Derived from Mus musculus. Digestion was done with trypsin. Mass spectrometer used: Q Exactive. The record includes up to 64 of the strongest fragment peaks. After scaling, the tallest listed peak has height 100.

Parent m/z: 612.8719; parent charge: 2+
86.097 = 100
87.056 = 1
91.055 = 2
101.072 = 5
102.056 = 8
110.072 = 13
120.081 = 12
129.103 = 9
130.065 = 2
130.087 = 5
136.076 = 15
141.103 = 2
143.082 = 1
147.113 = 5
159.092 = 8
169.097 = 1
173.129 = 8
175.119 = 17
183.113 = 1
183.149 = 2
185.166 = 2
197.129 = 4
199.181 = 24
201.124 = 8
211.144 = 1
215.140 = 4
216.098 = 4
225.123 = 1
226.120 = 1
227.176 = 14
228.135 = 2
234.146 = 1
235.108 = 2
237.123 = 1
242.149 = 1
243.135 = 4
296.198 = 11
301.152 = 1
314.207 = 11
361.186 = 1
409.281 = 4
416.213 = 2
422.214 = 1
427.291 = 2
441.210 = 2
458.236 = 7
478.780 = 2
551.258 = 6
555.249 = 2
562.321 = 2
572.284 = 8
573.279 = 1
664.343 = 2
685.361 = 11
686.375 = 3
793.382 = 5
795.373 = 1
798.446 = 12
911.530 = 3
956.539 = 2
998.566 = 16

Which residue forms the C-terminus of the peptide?
R = arginine.

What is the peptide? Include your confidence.
* ILSILINPADR (99%)

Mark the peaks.
86.097 (immonium L/I); 87.056 (immonium N); 141.103 (int(PA-CO)); 169.097 (int(PA)); 173.129 (int(LS-CO)); 175.119 (y1+); 183.113 (int(LS-H2O)); 199.181 (a2+); 201.124 (int(LS)); 227.176 (b2+); 228.135 (int(IN)); 296.198 (b3-H2O+); 314.207 (b3+); 361.186 (y3+); 409.281 (b4-H2O+); 427.291 (b4+); 441.210 (y4-NH3+); 458.236 (y4+); 555.249 (y5-NH3+); 572.284 (y5+); 685.361 (y6+); 798.446 (y7+); 911.530 (y8+); 998.566 (y9+)

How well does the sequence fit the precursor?
+4.5 ppm, based on a calculated m/z of 612.8692.

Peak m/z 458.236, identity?
The ion at m/z 458.236 is y4+, corresponding to the last 4 residues (PADR), charge 1+.